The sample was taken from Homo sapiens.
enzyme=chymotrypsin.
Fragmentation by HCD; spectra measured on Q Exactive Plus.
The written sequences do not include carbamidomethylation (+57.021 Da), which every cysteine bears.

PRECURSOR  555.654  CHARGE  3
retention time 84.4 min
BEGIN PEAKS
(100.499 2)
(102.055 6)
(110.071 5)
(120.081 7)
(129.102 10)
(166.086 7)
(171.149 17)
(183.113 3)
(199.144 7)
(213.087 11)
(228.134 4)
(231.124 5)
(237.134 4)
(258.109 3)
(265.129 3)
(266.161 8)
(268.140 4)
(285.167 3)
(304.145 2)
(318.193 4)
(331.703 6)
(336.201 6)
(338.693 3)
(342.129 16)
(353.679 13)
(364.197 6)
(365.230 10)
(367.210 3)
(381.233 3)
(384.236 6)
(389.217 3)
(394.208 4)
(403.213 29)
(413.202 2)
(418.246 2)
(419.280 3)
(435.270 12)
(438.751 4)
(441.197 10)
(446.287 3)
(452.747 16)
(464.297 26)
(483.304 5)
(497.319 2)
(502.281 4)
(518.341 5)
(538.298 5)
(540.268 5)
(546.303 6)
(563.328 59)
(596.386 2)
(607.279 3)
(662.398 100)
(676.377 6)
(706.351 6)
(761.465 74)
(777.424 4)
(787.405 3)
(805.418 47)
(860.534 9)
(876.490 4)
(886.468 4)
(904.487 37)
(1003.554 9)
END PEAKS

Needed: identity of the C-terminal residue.
F (phenylalanine).

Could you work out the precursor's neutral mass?
Evaluating 3 × (m/z − 1.00728) gives 1663.940 Da.

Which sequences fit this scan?
KHVVPN(deam)EVVVQRLF
Conf.: 98%

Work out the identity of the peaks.
166.086 y1; 435.270 y3; 563.328 y4; 662.398 y5; 331.703 y5^2+; 761.465 y6; 381.233 y6^2+; 860.534 y7; 266.161 b2; 365.230 b3; 464.297 b4; 676.377 b6; 338.693 b6^2+; 805.418 b7; 403.213 b7^2+; 904.487 b8; 452.747 b8^2+; 1003.554 b9; 502.281 b9^2+; 418.246 y3-NH3; 546.303 y4-NH3; 446.287 b4-H2O; 787.405 b7-H2O; 394.208 b7-H2O^2+; 886.468 b8-H2O; 777.424 a7; 876.490 a8; 171.149 int. VV-CO; 199.144 int. VV; 213.087 int. PN(deam); 228.134 int. VQ; 237.134 int. HV; 285.167 int. QR; 336.201 int. HVV; 342.129 int. PN(deam)E; 384.236 int. VQR; 441.197 int. VPN(deam)E; 483.304 int. VVQR; 497.319 int. VQRL; 540.268 int. PN(deam)EVV; 102.055 E immonium; 110.071 H immonium; 120.081 F immonium

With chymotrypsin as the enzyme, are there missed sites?
missed=1; after L13.

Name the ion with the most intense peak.
m/z 662.398 is identified as y5, representing the last 5 residues (VQRLF), charge 1+.